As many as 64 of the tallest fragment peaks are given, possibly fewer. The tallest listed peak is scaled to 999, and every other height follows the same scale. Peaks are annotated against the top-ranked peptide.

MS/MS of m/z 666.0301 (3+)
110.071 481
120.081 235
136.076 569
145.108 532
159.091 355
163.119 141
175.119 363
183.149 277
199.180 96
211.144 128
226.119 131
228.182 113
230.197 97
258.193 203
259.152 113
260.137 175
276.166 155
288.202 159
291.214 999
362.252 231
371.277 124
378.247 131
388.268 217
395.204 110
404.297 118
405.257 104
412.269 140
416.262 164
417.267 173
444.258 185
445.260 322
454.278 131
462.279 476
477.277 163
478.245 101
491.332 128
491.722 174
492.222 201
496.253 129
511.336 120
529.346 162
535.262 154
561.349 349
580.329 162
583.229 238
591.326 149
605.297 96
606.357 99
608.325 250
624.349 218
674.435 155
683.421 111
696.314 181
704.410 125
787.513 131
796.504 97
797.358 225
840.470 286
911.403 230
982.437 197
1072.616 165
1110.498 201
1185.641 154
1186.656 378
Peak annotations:
ion	m/z
y1 +K(+144.10)	291.214
y2 +N	405.257
y3 +G	462.279
y4 +V	561.349
y5 +L	674.435
y6 +I	787.513
b3 +(+144.10)-TYS	496.253
b5 +WD	797.358
b6 +N	911.403
b7 +A	982.437
b8 +Q	1110.498
b3-18	478.245
imm Y	136.076
imm W	159.091
whole tag	145.108
Proposed peptides:
1) (+144.10)-TYSWDNAQVILVGNK(+144.10) (0.50)
2) (+144.10)-TYSWDNAQVLLVGNK(+144.10) (0.50)
Precursor neutral mass: 1995.068 Da

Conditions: The biological source of the sample is Mus musculus. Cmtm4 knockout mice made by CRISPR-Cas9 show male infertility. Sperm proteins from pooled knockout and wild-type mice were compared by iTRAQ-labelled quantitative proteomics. Conditions of this sample: material: sperm; itraq mix: Cmtm4 knockout and wild type. Digestion of the proteins employed trypsin. The mass spectrometer used for acquisition was Q Exactive.